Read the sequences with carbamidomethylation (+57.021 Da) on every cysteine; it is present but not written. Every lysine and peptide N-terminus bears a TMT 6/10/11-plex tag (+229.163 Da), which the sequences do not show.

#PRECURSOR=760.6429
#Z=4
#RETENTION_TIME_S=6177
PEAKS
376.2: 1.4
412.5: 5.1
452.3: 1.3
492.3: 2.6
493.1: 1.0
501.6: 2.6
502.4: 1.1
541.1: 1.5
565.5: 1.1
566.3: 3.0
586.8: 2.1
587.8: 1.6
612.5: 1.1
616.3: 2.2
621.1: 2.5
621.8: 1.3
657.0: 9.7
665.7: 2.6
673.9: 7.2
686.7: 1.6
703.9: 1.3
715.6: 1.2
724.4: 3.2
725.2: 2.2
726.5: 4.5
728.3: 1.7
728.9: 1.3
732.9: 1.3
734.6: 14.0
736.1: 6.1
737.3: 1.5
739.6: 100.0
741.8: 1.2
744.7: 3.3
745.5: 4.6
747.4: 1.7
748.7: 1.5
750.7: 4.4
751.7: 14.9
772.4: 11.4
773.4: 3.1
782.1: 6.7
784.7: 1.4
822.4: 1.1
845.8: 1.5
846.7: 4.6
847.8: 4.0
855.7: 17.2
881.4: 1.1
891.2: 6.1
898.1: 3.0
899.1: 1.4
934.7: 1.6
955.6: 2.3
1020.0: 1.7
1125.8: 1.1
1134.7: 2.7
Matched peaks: 726.5 y4; 492.3 y6++; 673.9 y9++; 782.1 y11++; 855.7 y12++; 891.2 y13++; 1134.7 y18++; 772.4 b5; 739.6 b12++; 955.6 b16++; 657.0 b11-H2O++; 773.4 b5 iso1
Interpretation: SLQTLPTDSSAFDTDTFCPPRPK
Probability: 99%
Monoisotopic mass: 3038.5425 Da
Bonds covered: 8 of 22
Protein: Mitochondrial dynamics protein MID51 (Mief1, Q8BGV8)
Residues: 94-116
Taxon: Mus musculus
Neutral mass: 3038.542 Da

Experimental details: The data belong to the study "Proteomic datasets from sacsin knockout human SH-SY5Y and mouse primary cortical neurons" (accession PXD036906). The sample material stems from Mus musculus. For digestion, trypsin was used. Note that fragmentation was by CID. Low-resolution MS/MS; allow 0.5 m/z on fragment masses.